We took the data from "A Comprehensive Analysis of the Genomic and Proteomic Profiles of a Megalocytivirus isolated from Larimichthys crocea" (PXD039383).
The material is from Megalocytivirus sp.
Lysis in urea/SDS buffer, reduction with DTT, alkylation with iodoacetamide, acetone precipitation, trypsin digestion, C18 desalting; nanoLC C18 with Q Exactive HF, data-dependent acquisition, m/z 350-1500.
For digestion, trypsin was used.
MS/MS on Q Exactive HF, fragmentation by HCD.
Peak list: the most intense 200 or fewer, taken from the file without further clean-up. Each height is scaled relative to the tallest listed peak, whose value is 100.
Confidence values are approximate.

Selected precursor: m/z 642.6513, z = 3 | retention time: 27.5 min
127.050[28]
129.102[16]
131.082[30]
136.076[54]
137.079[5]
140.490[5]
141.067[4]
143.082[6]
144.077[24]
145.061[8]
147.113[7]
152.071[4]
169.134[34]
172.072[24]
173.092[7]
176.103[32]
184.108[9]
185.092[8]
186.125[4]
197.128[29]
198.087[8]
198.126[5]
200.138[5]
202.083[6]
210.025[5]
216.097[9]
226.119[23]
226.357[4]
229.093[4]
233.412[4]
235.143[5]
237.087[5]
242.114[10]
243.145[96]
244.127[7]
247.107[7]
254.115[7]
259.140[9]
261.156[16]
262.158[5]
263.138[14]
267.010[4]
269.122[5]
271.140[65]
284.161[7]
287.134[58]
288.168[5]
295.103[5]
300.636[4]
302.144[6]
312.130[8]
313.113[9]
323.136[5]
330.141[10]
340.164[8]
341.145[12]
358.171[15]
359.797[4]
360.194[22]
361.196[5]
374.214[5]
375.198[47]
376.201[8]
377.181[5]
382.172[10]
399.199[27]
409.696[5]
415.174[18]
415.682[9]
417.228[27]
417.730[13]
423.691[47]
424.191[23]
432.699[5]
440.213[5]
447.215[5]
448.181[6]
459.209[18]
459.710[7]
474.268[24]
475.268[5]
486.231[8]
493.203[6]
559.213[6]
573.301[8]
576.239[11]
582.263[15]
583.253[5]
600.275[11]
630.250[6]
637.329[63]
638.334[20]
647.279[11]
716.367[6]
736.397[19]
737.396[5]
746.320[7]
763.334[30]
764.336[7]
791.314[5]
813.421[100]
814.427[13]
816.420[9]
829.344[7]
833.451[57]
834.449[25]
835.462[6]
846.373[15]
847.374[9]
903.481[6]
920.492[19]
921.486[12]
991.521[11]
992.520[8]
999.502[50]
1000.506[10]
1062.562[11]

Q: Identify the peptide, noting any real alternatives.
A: [+57.0215]-NVQSNYTAASPVYVNNK - high, 90%

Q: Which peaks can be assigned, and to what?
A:
y1-H2O 129.102
y2++ 131.082
imm Y 136.076
imm Y isotope 137.079
int. AA 143.082
a1 144.077
y1 147.113
int. PV-CO 169.134
b1 172.072
int. TA 173.092
int. SP 185.092
int. PV 197.128
int. QS-H2O 198.087
int. SN 202.083
int. QS 216.097
int. NN 229.093
int. VY-CO 235.143
a2 243.145
y2-NH3 244.127
b2-NH3 254.115
y2 261.156
y2 isotope 262.158
int. VY 263.138
b2 271.140
int. SPV 284.161
int. QSN-H2O 312.130
int. QSN 330.141
y3-NH3 358.171
y6-NH3++ 360.194
y3 375.198
y3 isotope 376.201
int. YVN 377.181
b3-NH3 382.172
b3 399.199
y7++ 417.228
y7++ isotope 417.730
y4 474.268
y4 isotope 475.268
b4 486.231
int. QSNY 493.203
y11-H2O++ 573.301
b5-H2O 582.263
b5 600.275
y5 637.329
y5 isotope 638.334
y6 736.397
y6 isotope 737.396
b6 763.334
b6 isotope 764.336
y7-NH3 816.420
y7 833.451
y7 isotope 834.449
b7-H2O 846.373
b7-H2O isotope 847.374
y8 920.492
y9 991.521
y9 isotope 992.520
y10 1062.562

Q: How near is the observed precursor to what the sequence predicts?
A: Calculation gives m/z 642.6499, hence an error of +2.2 ppm.

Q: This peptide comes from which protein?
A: Major capsid protein (A0A4P8GCU1), residues 307 to 323; the same sequence is also encoded elsewhere (other genes: 6).

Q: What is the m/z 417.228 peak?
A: At m/z 417.228 the ion is y7++, which denotes the last 7 residues (PVYVNNK), charge 2+.

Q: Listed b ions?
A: b1, b2, b3, b4, b5 and b6.